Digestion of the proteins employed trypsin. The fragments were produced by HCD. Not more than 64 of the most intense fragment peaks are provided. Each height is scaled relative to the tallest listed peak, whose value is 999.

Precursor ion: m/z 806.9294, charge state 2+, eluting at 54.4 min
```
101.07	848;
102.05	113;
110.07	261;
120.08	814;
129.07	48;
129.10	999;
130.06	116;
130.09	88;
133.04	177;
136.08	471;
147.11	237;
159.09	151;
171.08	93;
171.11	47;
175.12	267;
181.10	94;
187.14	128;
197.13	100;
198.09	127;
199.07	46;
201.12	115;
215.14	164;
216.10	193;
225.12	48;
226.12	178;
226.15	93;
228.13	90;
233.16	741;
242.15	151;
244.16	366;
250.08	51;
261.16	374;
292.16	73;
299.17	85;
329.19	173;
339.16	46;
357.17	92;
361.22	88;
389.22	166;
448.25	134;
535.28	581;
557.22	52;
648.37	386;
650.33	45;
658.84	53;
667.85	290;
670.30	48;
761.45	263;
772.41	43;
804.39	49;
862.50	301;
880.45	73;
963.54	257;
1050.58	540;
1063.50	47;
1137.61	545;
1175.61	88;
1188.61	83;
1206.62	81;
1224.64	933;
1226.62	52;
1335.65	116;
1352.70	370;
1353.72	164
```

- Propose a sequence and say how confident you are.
  FLQSSSTTLISSSVR
Confidence: confident, 99%

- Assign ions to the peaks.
  y1 (175.12), y3 (361.22), y4 (448.25), y5 (535.28), y6 (648.37), y7 (761.45), y8 (862.50), y9 (963.54), y10 (1050.58), y11 (1137.61), y12 (1224.64), y13 (1352.70), b2 (261.16), b3 (389.22), y12-H2O (1206.62), y13-H2O++ (667.85), a2 (233.16), int TL-CO (187.14), int TL-H2O (197.13), int QS-H2O (198.09), int IS (201.12), int TL (215.14), int QS (216.10), int LQ (242.15), immonium Q (101.07), immonium F (120.08)

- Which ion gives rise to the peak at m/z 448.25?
  For m/z 448.25, the assignment is y4: the last 4 residues (SSVR), charge 1+.

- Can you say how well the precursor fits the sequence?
  The computed m/z is 806.9307; the error is therefore -1.6 ppm.

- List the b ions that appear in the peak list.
  b2 and b3.

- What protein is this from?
  Spermatogenesis-associated protein 31H1 (SPATA31H1, Q68DN1), residues 731 to 745.